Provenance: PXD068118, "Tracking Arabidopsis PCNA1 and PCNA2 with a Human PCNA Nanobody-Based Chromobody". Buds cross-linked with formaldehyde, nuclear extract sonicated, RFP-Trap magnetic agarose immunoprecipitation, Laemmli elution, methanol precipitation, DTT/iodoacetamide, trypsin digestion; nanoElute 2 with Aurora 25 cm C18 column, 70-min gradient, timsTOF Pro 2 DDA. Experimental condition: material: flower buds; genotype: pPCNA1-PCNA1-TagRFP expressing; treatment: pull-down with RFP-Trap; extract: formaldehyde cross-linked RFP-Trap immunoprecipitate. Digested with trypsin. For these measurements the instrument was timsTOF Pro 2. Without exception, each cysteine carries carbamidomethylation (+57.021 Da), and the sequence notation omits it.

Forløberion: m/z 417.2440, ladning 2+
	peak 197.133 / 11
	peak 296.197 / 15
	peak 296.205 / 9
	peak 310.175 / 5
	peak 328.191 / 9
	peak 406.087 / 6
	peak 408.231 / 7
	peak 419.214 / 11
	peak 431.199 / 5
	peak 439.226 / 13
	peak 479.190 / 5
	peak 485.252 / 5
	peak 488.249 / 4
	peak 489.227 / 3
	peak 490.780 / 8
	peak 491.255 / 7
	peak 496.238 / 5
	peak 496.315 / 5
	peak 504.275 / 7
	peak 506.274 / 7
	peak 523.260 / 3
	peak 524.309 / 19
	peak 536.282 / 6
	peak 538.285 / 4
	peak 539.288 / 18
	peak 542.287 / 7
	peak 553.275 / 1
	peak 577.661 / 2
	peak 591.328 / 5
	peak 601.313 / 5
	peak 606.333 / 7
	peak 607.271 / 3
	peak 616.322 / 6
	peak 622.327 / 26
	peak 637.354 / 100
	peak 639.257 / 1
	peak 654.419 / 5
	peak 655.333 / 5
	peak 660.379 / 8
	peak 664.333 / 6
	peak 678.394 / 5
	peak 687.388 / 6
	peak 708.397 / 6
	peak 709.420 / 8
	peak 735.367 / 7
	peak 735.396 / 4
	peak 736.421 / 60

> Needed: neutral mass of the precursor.
It is 832.473 Da, since (m/z − 1.00728) × 2 gives that value.

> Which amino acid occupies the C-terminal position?
K, that is, lysine.

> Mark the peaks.
  310.175 y2 +YK
  538.285 y4 +VE
  637.354 y5 +V
  736.421 y6 +V
  296.197 b3 +PVV
  524.309 b5 +VE
  496.315 a5
  408.231 parent-H2O++

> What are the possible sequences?
PVVVEYK
Estimated probability: 99%

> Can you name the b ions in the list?
b3 and b5.

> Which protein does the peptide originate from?
Proliferating cellular nuclear antigen 1 (PCNA, Q9M7Q7), residues 234 to 240 (other genes whose proteins hold it: 1).